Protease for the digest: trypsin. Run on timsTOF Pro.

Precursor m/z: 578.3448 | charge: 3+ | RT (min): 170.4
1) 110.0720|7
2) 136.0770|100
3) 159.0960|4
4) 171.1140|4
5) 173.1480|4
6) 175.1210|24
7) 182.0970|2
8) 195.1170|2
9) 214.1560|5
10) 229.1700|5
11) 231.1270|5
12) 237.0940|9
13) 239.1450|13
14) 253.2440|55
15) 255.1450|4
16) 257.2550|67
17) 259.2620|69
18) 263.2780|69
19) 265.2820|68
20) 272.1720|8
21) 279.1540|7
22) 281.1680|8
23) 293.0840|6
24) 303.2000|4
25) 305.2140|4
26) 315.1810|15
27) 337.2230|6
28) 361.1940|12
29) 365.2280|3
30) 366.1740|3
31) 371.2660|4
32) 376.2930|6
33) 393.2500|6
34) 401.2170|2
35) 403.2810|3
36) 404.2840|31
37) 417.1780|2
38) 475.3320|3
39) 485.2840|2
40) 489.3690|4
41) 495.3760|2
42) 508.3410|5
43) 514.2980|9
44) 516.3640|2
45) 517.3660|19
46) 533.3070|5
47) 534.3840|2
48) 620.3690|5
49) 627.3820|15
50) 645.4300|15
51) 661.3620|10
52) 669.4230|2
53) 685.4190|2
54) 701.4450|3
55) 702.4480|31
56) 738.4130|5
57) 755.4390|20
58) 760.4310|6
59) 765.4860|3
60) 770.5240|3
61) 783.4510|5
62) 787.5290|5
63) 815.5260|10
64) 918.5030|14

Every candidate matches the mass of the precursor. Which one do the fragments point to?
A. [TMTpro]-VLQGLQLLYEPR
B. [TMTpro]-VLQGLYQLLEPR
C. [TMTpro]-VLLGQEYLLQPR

B, sequence [TMTpro]-VLQGLYQLLEPR.

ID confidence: 0.99
Identified fragments: 136.0770 imm. Y, 175.1210 y1, 255.1450 y2-NH3, 272.1720 y2, 305.2140 whole tag, 376.2930 a1, 401.2170 y3, 404.2840 b1, 489.3690 a2, 514.2980 y4, 517.3660 b2, 627.3820 y5, 645.4300 b3, 685.4190 b4-NH3, 702.4480 b4, 738.4130 y6-NH3, 755.4390 y6, 815.5260 b5, 918.5030 y7